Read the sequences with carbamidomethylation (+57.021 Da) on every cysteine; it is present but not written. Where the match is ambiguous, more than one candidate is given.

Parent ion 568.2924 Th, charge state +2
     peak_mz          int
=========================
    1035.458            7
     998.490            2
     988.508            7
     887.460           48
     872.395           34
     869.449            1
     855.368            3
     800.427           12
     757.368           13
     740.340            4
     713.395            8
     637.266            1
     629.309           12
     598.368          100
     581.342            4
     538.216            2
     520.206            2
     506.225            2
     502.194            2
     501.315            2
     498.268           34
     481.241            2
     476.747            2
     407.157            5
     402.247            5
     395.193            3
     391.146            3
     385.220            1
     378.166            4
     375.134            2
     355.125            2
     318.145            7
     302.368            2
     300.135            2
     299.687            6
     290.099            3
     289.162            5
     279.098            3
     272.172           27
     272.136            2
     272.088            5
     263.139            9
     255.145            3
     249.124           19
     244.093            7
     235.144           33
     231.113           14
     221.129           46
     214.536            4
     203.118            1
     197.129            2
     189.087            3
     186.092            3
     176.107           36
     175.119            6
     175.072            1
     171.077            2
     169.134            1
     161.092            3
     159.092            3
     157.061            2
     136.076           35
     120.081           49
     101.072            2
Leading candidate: FTSSDPVINR 99%
Mods: none | Molecular formula: C49H78N14O17 | Precursor error: +2.9 ppm | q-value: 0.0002 | Measured neutral mass: 1134.570 Da | Termini: one end was not made by the enzyme | Order not fixed by the main ion series: none
Annotated peaks: imm. F 120.081, SS-H2O internal 157.061, TS-CO internal 161.092, PV-CO internal 169.134, TS-H2O internal 171.077, SS internal 175.072, y1 175.119, TS internal 189.087, PV internal 197.129, a2 221.129, b2-H2O 231.113, b2 249.124, SSD-H2O internal 272.088, y2-NH3 272.136, y2 289.162, SSD internal 290.099, y5^2 299.687, b3-H2O 318.145, y3-NH3 385.220, TSSD internal 391.146, y3 402.247, y4 501.315, b5-H2O 520.206, b5 538.216, y5-NH3 581.342, y5 598.368, y6 713.395, y7 800.427, y8-H2O 869.449, y8 887.460, y9 988.508

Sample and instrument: Sample organism: Legionella pneumophila. Proteolysis was carried out with trypsin. The instrument was Q Exactive, and the fragmentation method was HCD.